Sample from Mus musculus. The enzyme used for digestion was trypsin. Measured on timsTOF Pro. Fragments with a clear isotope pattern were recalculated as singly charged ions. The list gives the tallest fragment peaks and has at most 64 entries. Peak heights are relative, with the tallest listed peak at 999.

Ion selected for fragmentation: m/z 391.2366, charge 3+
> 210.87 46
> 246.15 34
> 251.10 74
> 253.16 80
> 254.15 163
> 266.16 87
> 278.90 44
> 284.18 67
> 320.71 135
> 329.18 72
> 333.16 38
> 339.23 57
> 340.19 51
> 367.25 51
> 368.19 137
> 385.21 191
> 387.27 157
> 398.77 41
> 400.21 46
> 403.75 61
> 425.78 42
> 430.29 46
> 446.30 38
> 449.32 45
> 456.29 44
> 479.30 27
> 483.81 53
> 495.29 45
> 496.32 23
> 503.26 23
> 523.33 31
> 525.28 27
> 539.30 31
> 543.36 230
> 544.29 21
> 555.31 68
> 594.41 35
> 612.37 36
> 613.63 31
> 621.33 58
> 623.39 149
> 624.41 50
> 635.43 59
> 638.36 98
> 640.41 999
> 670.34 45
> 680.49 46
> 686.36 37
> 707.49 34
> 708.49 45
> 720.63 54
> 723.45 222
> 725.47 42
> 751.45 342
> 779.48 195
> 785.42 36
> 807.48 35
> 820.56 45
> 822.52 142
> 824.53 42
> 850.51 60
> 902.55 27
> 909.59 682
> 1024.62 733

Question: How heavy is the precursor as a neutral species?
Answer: 1170.688 Da. Working: subtract the proton mass 1.00728 from the m/z, then multiply by 3.

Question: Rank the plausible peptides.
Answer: FDLRPGVIVR (confidence 0.99)

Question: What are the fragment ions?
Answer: {"y3": 387.27, "y5": 543.36, "y6": 640.41, "y6++": 320.71, "y8": 909.59, "y9": 1024.62, "b6": 686.36, "b7": 785.42, "y6-NH3": 623.39, "y7-NH3": 779.48, "DLR internal": 385.21}

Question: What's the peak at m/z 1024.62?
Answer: You are looking at y9 at m/z 1024.62, which corresponds to the last 9 residues (DLRPGVIVR), charge 1+.

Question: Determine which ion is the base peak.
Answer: The signal at m/z 640.41 is annotated y6: the last 6 residues (PGVIVR), charge 1+.

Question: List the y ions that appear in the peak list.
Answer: y3, y5, y6, y8 and y9.